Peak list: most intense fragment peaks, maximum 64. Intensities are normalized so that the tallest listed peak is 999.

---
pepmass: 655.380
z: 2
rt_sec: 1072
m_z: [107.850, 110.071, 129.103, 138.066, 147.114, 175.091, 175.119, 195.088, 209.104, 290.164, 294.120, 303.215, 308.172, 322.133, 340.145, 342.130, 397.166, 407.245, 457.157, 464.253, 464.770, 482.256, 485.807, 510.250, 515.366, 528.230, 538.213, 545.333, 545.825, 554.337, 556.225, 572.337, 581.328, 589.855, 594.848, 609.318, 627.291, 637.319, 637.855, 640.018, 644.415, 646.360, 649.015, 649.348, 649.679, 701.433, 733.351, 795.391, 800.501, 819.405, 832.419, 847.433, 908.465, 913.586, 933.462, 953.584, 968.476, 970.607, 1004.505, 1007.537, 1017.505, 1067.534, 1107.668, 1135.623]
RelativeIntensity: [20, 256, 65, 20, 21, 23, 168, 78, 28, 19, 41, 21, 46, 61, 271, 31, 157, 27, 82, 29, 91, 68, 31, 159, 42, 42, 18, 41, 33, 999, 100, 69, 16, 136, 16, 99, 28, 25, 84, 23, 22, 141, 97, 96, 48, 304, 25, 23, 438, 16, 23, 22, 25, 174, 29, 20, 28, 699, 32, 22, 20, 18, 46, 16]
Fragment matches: H immonium (110.071), a2 (175.091), y1 (175.119), internal-HG (195.088), internal-AH (209.104), y2 (303.215), internal-HGI (308.172), b3-H2O (322.133), b3 (340.145), b4 (397.166), a5 (482.256), y9++ (485.807), b5 (510.250), y4 (515.366), y10-H2O++ (545.333), y10-NH3++ (545.825), y10++ (554.337), a6 (581.328), y11++ (589.855), b6 (609.318), y5 (644.415), y6 (701.433), b8 (795.391), y7 (800.501), b9 (908.465), y8 (913.586), y9-NH3 (953.584), y9 (970.607), b10 (1007.537), y10 (1107.668), b11 (1135.623)
Peptide candidates:
- MAHGIVGELVKR | 99%
Modifications: none | Chemical formula: C57H100N18O15S | Theoretical neutral mass: 1308.7336 Da | Backbone bonds with an ion: 11 of 11 | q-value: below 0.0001 | From protein: Argininosuccinate lyase (argH, O74026) | Location: 384-395

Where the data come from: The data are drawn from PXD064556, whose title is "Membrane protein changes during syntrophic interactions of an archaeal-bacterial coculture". The study's record names Nitratidesulfovibrio vulgaris str. Hildenborough and Methanococcus maripaludis S2. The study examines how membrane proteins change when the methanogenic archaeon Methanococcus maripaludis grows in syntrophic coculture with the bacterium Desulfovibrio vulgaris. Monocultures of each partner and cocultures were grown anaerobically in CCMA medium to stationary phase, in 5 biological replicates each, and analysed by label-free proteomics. Experimental condition: treatment: monoculture; material: whole cells; medium: CCMA medium, anaerobic, 37 °C; time: stationary phase. Proteins were subjected to digestion with trypsin. How were the spectra acquired? On Orbitrap Exploris 480, using HCD.